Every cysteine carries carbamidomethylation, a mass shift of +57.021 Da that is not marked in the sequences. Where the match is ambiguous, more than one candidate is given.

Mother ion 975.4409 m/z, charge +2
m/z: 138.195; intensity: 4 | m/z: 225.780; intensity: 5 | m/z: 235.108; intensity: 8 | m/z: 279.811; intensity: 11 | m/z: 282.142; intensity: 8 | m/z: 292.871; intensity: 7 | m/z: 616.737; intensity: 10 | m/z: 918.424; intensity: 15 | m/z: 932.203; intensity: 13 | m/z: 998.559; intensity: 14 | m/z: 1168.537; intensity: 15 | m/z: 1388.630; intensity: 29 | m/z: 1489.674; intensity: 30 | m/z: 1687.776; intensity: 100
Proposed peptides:
* DFPTTGYTEVRYDEEK (confidence 90%)
Backbone bonds with an ion: 4 of 15
Protein match: NADH dehydrogenase [ubiquinone] iron-sulfur protein 3, mitochondrial (ALI1, A0A1D8PJ73)
Taxon: Candida albicans
Observed mass: 1948.867 Da
Order not fixed by the main ion series: D1-F2, P3-T4, G6-Y7, T8-K16
Identified fragments:
m/z: 138.195; intensity: 4; ion: ? | m/z: 225.780; intensity: 5; ion: ? | m/z: 235.108; intensity: 8; ion: a2 | m/z: 279.811; intensity: 11; ion: ? | m/z: 282.142; intensity: 8; ion: ? | m/z: 292.871; intensity: 7; ion: ? | m/z: 616.737; intensity: 10; ion: ? | m/z: 918.424; intensity: 15; ion: ? | m/z: 932.203; intensity: 13; ion: ? | m/z: 998.559; intensity: 14; ion: ? | m/z: 1168.537; intensity: 15; ion: y9 | m/z: 1388.630; intensity: 29; ion: y11 | m/z: 1489.674; intensity: 30; ion: y12 | m/z: 1687.776; intensity: 100; ion: y14

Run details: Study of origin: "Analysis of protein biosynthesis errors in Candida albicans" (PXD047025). Organism(s): Candida albicans. The study develops mass spectrometry and bioinformatics pipelines to detect low-level amino acid misincorporation across the Candida albicans proteome. It compares a wild-type strain with an engineered strain that misincorporates leucine at high levels at CUG codons. Each lysate was split into 8 gel fractions, and the fractions were reinjected using exclusion lists. Glass-bead lysis, then 12% SDS-PAGE with 8 gel fractions per lane and in-gel tryptic digestion. C18 nanoLC with a 92 min gradient on a Q Exactive, DDA top-10 HCD. Reinjections used exclusion lists of the most abundant peptides. Experimental condition: strain: T0; genotype: wild type; material: cells; medium: YPD; time: exponential phase (OD 1.0-1.5). The enzyme used for digestion was trypsin. What were the spectra measured on? Q Exactive.